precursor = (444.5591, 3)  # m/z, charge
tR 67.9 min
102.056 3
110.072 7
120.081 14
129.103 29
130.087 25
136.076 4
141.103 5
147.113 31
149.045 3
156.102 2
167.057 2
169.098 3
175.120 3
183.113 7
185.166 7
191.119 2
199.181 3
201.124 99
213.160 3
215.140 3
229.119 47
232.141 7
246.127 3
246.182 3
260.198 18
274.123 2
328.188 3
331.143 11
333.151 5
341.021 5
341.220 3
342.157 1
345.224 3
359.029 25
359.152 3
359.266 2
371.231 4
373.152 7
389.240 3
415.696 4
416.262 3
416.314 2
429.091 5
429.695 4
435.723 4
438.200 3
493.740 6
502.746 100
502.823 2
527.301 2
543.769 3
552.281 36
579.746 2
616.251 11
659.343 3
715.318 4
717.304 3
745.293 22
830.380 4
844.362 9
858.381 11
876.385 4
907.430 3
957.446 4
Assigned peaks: y1 (147.11), y2 (260.20), y3 (389.24), y7 (907.43), y8²⁺ (502.75), y9²⁺ (552.28), b2 (229.12), b3 (328.19), y1-H2O (129.10), y1-NH3 (130.09), y3-H2O (371.23), y8-H2O²⁺ (493.74), y9-NH3²⁺ (543.77), a2 (201.12), int LV-CO (185.17), int LV (213.16), int PSRC(cam)D (616.25), int PSRC(cam)DE (745.29), E immonium (102.06)
Peptide candidates:
* DLVPSRC(cam)DELK (99%)
PTMs: carbamidomethylation on C7
Calculated mass: 1330.6551 Da
Error: +0.3 ppm
Share of listed intensity explained: 68%
Backbone bonds with an ion: 6 of 10
Protein match: GDH/6PGL endoplasmic bifunctional protein (H6pd, Q8CFX1)
Position in protein: 86-96
Stretches of unproven order: D1-L2, S5-D8

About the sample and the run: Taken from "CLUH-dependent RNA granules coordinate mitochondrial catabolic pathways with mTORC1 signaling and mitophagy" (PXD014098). In terms of species, the sample is from Mus musculus. Sample conditions: material: primary hepatocytes; genotype: liver-specific Cluh knockout. Digested with trypsin. Fragmentation by HCD; spectra measured on Q Exactive.